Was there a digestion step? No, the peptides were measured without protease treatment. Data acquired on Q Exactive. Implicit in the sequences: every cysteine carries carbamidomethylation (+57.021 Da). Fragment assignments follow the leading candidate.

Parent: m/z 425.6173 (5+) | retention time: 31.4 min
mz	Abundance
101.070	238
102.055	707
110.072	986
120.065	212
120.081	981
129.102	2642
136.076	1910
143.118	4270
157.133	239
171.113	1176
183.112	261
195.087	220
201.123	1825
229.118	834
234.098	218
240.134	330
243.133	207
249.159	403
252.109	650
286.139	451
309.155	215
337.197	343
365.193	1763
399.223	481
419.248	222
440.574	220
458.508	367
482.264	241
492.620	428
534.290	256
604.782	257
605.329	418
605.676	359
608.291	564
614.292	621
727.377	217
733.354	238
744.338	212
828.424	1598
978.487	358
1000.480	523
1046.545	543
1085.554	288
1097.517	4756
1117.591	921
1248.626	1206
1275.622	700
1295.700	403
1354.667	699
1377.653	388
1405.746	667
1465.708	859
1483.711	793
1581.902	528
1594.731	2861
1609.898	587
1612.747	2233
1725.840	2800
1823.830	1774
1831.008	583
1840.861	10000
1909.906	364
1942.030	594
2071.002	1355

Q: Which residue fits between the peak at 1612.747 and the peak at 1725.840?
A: The gap amounts to 113.093; the matching residue is leucine or isoleucine (L/I) at residue mass 113.084.

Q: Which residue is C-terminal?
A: T, threonine.

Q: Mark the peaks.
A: 1840.861: y16 | 143.118: a2 | 1594.731: y14-H2O | 1725.840: y15 | 1612.747: y14 | 201.123: internal LD-CO | 1823.830: y16-NH3 | 828.424: y7 | 171.113: b2 | 110.072: immonium H | 1465.708: y13-H2O | 229.118: internal LD | 1483.711: y13 | 102.055: y1-H2O | 1354.667: y12 | 614.292: y16^3+ | 1000.480: y9 | 399.223: b4 | 286.139: internal GLD | 604.782: y11-H2O^2+ | 733.354: y13-H2O^2+ | 120.065: y1 | 243.133: internal LE

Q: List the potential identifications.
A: LGLDLEEKEPGDHERAKST (prob. 99%)
Likely also present: HGGLINKKCYEMASHLRRSQY, 6+, precursor 425.55. Ions: 195.087: b2 | 252.109: b3 | 365.193: b4 | 1046.545: y8 | 1117.591: y9 | 1248.626: y10 | 2071.002: y16